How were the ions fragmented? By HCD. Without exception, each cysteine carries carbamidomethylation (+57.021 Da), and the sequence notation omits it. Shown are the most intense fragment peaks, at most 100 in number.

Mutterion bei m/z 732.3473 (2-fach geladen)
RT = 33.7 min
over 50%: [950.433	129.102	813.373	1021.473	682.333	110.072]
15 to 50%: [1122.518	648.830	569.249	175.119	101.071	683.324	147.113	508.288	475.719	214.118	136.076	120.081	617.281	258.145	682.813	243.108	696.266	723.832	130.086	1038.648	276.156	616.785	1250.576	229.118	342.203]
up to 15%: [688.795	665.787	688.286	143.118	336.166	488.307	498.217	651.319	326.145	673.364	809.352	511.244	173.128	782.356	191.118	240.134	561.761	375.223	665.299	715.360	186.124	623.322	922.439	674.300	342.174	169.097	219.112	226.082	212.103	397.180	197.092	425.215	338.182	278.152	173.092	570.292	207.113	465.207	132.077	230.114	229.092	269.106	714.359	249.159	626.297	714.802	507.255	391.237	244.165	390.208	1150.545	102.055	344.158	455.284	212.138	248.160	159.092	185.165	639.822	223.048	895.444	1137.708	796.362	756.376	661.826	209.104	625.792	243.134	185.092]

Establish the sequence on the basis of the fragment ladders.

The precursor, m/z 732.3473 with charge state 2+, has neutral mass 1462.680 Da.

y series read C-terminus first; origin at water plus a proton (19.018):
y1 175.119: +156.101 = R
y2 338.182: +163.063 = Y
y3 498.217: +160.035 = C(+57.02)
y4 569.249: +71.032 = A
y5 682.333: +113.084 = L/I
y6 813.373: +131.040 = M
y7 950.433: +137.060 = H
y8 1021.473: +71.040 = A
y9 1122.518: +101.045 = T
y10 1250.576: +128.058 = Q
Last y ion to MH+: 213.11 = a mass that would fit G + R, or N + V

b series, read from the N-terminus, starting from a proton (1.007):
b2 214.118: +213.111 = a mass that would fit G + R, or N + V
b3 342.174: +128.056 = Q
b ion 651.319: +309.145 = a stretch that the mass alone does not identify
b ion 782.356: +131.037 = M
b ion 895.444: +113.088 = L/I

Together the steps give (213.111 Da)QTAHMLACYR, with each open stretch written as its mass. Any L could be I.

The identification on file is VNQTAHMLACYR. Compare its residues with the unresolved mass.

- VN: calculated 213.111, observed 213.111
The whole peptide comes to 1462.681 Da, against 1462.680 measured.

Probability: 99%
Fragment annotation: 101.071 -> immonium Q; 110.072 -> immonium H; 136.076 -> immonium Y; 173.092 -> int(TA); 175.119 -> y1; 186.124 -> a2; 197.092 -> b2-NH3; 209.104 -> int(AH); 212.103 -> int(QT-H2O); 214.118 -> b2; 230.114 -> int(QT); 243.108 -> int(NQ); 269.106 -> int(HM); 326.145 -> int(NQT-H2O); 338.182 -> y2; 342.174 -> b3; 344.158 -> int(NQT); 425.215 -> b4-H2O; 475.719 -> y7 2+; 498.217 -> y3; 511.244 -> y8 2+; 561.761 -> y9 2+; 569.249 -> y4; 616.785 -> y10-H2O 2+; 617.281 -> y10-NH3 2+; 623.322 -> a6; 625.792 -> y10 2+; 626.297 -> y10 2+ isotope; 651.319 -> b6; 674.300 -> y11-NH3 2+; 682.333 -> y5; 682.813 -> y11 2+; 723.832 -> precursor-NH3 2+; 782.356 -> b7; 813.373 -> y6; 895.444 -> b8; 950.433 -> y7; 1021.473 -> y8; 1122.518 -> y9; 1250.576 -> y10